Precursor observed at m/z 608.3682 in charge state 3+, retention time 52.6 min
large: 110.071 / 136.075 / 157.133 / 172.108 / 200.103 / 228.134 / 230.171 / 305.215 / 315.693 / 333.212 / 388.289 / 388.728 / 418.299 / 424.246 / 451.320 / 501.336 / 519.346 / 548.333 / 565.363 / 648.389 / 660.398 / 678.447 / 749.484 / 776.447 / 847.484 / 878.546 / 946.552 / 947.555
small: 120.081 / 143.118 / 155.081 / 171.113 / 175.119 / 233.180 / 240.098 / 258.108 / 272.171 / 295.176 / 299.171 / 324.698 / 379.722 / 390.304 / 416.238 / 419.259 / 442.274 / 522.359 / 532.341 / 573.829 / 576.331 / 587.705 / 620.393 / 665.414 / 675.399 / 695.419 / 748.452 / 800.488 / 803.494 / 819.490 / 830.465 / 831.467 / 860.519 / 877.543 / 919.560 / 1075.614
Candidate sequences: {"[+304.2071]-LTEQAVQAINK[+304.2071]": "99%"}
Modifications: a TMTpro tag on the N-terminus and a TMTpro tag on K11
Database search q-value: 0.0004
Precursor neutral mass: 1822.083 Da
Order not fixed by the main ion series: none
Ions assigned:
mz,ion
451.320,y1
565.363,y2
678.447,y3
749.484,y4
877.543,y5
418.299,b1
519.346,b2
648.389,b3
776.447,b4
847.484,b5
946.552,b6
548.333,y2-17
860.519,y5-17
501.336,b2-18
830.465,b5-17
390.304,a1
620.393,a3
748.452,a4
819.490,a5
143.118,internal AV-28
171.113,internal AV
172.108,internal QA-28
200.103,internal QA
228.134,internal VQ
240.098,internal EQ-18
258.108,internal EQ
299.171,internal QAV
305.215,tag ion
831.467,b5-17 iso1
947.555,b6 iso1

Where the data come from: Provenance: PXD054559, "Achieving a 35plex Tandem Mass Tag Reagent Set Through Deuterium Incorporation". Biological source: Homo sapiens. Sample details: material: cells. Protein digestion was performed with trypsin. Fragmentation | HCD.